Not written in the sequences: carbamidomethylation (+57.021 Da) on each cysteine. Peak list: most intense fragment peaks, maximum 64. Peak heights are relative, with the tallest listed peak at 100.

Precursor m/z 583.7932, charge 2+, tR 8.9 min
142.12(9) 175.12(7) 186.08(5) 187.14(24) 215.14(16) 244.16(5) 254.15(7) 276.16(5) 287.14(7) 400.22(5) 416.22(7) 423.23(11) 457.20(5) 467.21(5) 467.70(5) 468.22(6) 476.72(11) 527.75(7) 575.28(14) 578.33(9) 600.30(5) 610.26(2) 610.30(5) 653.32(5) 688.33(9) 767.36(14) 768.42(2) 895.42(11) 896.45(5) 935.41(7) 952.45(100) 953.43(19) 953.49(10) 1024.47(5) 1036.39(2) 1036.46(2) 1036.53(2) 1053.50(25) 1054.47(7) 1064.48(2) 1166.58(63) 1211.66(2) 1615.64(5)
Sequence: ITGQNTEFTR
Certainty: very strong
Runners-up: none
Elemental formula: C49H79N15O18
Calculated monoisotopic mass: 1165.5728 Da
Error: -0.8 ppm
Intensity explained: 70%
Bond coverage: 8 of 9
Observed mass: 1165.572 Da
Stretches of unproven order: T6-E7
Peak identities:
175.12,y1
187.14,a2
215.14,b2
254.15,b3-H2O
276.16,y2
400.22,b4
423.23,y3
468.22,y8-NH3²⁺
476.72,y8²⁺
575.28,precursor-NH3²⁺
653.32,y5
767.36,y6
895.42,y7
935.41,y8-NH3
952.45,y8
1036.46,y9-NH3
1053.50,y9
1166.58,precursor

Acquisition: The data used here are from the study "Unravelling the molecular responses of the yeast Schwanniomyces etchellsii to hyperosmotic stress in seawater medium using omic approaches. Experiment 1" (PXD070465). Sample details: organism: Schwanniomyces etchellsii; strain: CECT 11406; material: yeast cells. Proteins were digested with trypsin. The mass spectrometer used for acquisition was TripleTOF 6600+.